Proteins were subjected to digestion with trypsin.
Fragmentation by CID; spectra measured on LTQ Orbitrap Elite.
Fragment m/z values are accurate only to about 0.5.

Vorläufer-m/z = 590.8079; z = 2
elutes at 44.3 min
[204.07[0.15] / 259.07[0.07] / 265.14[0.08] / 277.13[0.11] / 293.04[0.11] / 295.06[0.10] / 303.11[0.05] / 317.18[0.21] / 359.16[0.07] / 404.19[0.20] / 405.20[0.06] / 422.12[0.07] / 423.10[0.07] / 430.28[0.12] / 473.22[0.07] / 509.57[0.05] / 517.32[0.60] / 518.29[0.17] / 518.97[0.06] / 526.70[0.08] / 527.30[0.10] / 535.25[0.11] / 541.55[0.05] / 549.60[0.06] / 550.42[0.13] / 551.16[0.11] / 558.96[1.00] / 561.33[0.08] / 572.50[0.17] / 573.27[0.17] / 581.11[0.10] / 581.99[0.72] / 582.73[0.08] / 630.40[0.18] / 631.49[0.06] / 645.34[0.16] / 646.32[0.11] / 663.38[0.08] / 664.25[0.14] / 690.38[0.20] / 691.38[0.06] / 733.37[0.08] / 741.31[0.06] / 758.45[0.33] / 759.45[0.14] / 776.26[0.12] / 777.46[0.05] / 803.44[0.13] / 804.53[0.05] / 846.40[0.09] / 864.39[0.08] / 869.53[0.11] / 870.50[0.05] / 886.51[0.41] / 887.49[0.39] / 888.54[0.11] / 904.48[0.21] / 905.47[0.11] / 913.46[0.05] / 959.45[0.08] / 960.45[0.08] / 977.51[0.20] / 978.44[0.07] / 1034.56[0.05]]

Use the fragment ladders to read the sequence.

The precursor, m/z 590.8079 with charge state 2+, has neutral mass 1179.601 Da.

Start at 19.018 (water plus a proton) and follow the y series from the C-terminus:
y2 204.07: +185.05 = perhaps A + N, or G + K/Q (order unknown)
y3 317.18: +113.11 = L/I
y4 430.28: +113.10 = L/I
y5 517.32: +87.04 = S
y6 630.40: +113.08 = L/I
y7 758.45: +128.05 = K/Q
y8 886.51: +128.06 = K/Q
MH+ - last y ion: 294.10 = perhaps F + F, or F + M(+15.99), or M + Y, or M(+15.99) + M(+15.99) (order unknown)

b series (read from the N-terminus; start 1.007, a proton):
b2 295.06: +294.05 = perhaps F + F, or F + M(+15.99), or M + Y, or M(+15.99) + M(+15.99) (order unknown)
b3 423.10: +128.04 = K/Q
b4 551.16: +128.06 = K/Q
b5 664.25: +113.09 = L/I
b7 864.39: +200.14 = perhaps A + E, or C + P, or L/I + S, or T + V (order unknown)
b8 977.51: +113.12 = L/I
b9 1034.56: +57.05 = G
Taking water and the last b ion from MH+ leaves 128.04 = K/Q

Putting the steps together: {294.05}(K/Q)(K/Q)LSLLG(K/Q). This is not a full sequence. L = Leu or Ile.

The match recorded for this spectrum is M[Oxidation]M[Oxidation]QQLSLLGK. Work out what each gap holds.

The gap of 294.05 is M[Oxidation]M[Oxidation], calculated 294.071.
Its calculated mass is 1179.599 Da, and the precursor gives 1179.601.

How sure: 99%
Labelled peaks: 204.07 is y2; 317.18 is y3; 430.28 is y4; 517.32 is y5; 259.07 is y5++; 630.40 is y6; 758.45 is y7; 886.51 is y8; 295.06 is b2; 423.10 is b3; 551.16 is b4; 664.25 is b5; 864.39 is b7; 977.51 is b8; 1034.56 is b9; 869.53 is y8-NH3; 277.13 is b2-H2O; 733.37 is b6-H2O; 846.40 is b7-H2O; 959.45 is b8-H2O; 581.99 is prec-H2O++; 518.29 is y5 isotope; 631.49 is y6 isotope; 759.45 is y7 isotope; 870.50 is y8-NH3 isotope; 978.44 is b8 isotope